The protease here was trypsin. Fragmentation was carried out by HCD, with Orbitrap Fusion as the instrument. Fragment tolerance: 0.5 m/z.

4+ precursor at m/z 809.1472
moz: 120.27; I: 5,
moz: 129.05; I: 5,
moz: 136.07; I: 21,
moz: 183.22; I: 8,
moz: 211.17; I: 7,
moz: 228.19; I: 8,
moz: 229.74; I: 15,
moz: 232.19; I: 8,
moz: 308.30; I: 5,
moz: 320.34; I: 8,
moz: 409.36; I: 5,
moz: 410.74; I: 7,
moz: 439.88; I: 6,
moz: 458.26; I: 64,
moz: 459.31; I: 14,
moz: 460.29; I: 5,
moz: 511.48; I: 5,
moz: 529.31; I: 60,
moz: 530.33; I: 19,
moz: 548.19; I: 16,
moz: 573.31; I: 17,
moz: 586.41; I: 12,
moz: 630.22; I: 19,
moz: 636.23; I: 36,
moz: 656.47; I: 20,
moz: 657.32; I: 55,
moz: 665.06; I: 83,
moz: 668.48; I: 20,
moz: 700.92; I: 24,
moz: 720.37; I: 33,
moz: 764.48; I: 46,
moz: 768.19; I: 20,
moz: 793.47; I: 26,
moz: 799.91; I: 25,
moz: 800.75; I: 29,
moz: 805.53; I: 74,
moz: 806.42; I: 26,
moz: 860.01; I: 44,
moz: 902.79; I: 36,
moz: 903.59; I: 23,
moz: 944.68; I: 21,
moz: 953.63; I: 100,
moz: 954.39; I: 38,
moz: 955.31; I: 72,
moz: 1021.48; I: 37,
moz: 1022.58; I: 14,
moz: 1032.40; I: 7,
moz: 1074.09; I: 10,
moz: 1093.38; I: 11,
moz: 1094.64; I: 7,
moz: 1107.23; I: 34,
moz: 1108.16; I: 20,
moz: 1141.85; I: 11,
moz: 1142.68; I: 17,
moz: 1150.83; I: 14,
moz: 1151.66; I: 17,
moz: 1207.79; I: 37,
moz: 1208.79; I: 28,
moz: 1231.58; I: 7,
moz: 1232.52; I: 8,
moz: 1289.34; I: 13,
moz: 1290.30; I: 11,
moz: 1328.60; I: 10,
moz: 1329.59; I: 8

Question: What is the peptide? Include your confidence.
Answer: RDTSLFPFEKEGPHYTPPISNYQAPEGR, firm, 99%

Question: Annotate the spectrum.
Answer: {"b16++": 953.63, "y12++": 665.06, "b21+++": 805.53, "y4": 458.26, "y5": 529.31, "y6": 657.32, "b22+++": 860.01, "y9": 1021.48, "b21++": 1207.79, "b16+++": 636.23, "b23+++ or b15++": 902.79, "b19++": 1107.23, "b6": 720.37, "b18+++": 700.92, "b16-H2O++": 944.68, "immonium Y": 136.07, "b17+++": 668.48, "y5 isotope": 530.33, "b5": 573.31, "b14+++": 548.19, "y4++": 229.74, "y4 isotope": 459.31, "b20++": 1150.83, "y9 isotope": 1022.58, "b22++": 1289.34, "y12": 1328.60, "y12 isotope": 1329.59, "y2": 232.19, "y11": 1231.58, "y7++": 410.74, "y9++": 511.48, "a1": 129.05, "b7++": 409.36, "immonium F": 120.27}

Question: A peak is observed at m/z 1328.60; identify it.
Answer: Identity of m/z 1328.60: y12 - the last 12 residues (PPISNYQAPEGR), charge 1+.

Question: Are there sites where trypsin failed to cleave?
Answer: Missed after R1 and K10; count 2.